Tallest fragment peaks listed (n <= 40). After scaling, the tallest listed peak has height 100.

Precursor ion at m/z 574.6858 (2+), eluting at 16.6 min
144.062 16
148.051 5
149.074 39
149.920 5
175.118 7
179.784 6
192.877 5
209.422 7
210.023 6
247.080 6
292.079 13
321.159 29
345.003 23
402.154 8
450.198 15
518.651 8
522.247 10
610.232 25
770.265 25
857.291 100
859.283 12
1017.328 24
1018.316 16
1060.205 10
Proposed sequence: MC[+57.0215]SC[+57.0215]C[+57.0215]EC[+71.0371]K
Probability: 75%
Observed mass: 1147.357 Da
Peak annotations:
144.062 16 unassigned
148.051 5 unassigned
149.074 39 unassigned
149.920 5 unassigned
175.118 7 unassigned
179.784 6 unassigned
192.877 5 unassigned
209.422 7 unassigned
210.023 6 unassigned
247.080 6 unassigned
292.079 13 b2
321.159 29 y2
345.003 23 unassigned
402.154 8 unassigned
450.198 15 y3
518.651 8 unassigned
522.247 10 unassigned
610.232 25 y4
770.265 25 y5
857.291 100 y6
859.283 12 unassigned
1017.328 24 y7
1018.316 16 unassigned
1060.205 10 unassigned

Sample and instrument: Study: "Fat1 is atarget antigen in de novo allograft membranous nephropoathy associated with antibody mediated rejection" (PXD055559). The sample comes from Homo sapiens. Sample details: material: kidney allograft glomeruli (laser-microdissected, FFPE). Enzymatic digestion was performed using trypsin. Acquisition instrument: Q Exactive.